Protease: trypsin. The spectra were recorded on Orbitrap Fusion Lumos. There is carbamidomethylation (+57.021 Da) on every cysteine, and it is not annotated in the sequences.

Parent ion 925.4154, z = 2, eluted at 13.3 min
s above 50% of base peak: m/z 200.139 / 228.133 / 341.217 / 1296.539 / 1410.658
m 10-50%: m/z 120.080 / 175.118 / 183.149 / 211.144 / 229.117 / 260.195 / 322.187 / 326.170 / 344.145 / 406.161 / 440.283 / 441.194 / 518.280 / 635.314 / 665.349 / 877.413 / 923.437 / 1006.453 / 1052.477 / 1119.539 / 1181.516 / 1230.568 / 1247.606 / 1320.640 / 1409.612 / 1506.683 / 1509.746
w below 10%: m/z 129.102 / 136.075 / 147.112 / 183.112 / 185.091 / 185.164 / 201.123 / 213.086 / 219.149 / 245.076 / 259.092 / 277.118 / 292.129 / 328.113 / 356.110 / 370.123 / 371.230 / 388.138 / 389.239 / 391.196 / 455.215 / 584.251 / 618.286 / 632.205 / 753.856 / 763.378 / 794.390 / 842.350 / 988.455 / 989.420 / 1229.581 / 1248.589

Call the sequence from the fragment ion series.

The 2+ precursor ion, m/z 925.4154, has neutral mass 1848.816 Da.

The y ladder begins at 19.018 (water plus a proton) and is read from the C-terminus:
y1 147.112: +128.094 = K
y2 260.195: +113.083 = L/I
y3 389.239: +129.044 = E
y4 518.280: +129.041 = E
y5 665.349: +147.069 = F
y6 794.390: +129.041 = E
y7 923.437: +129.047 = E
y8 1052.477: +129.040 = E
y9 1181.516: +129.039 = E
y10 1296.539: +115.023 = D
y11 1409.612: +113.073 = L/I
y12 1506.683: +97.071 = P
Going from the last y ion to the whole peptide (MH+): 343.14 = residues not identified by this step

b series from the N-terminal end, starting value H+ (1.007):
b2 229.117: +228.110 = a gap that could be D + L/I, or E + V, or M + P
b3 344.145: +115.028 = D
b4 441.194: +97.049 = P

Sequence with mass gaps: <228.110>DPLDEEEEFEELK. L = Leu or Ile.

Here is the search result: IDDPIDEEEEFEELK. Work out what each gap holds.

Gap 228.110 -> ID (228.111)
Whole peptide: calculated 1848.815 Da, measured 1848.816.

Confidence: firm, 99%
Fragment ions: 120.080 immonium F, 129.102 y1-H2O, 147.112 y1, 201.123 a2, 229.117 b2, 260.195 y2, 326.170 int. DPI, 328.113 int. DDP, 344.145 b3, 371.230 y3-H2O, 389.239 y3, 406.161 int. EEF, 441.194 b4, 455.215 int. PIDE, 518.280 y4, 584.251 int. PIDEE, 665.349 y5, 753.856 y12^2, 794.390 y6, 923.437 y7, 1052.477 y8, 1181.516 y9, 1296.539 y10, 1409.612 y11, 1506.683 y12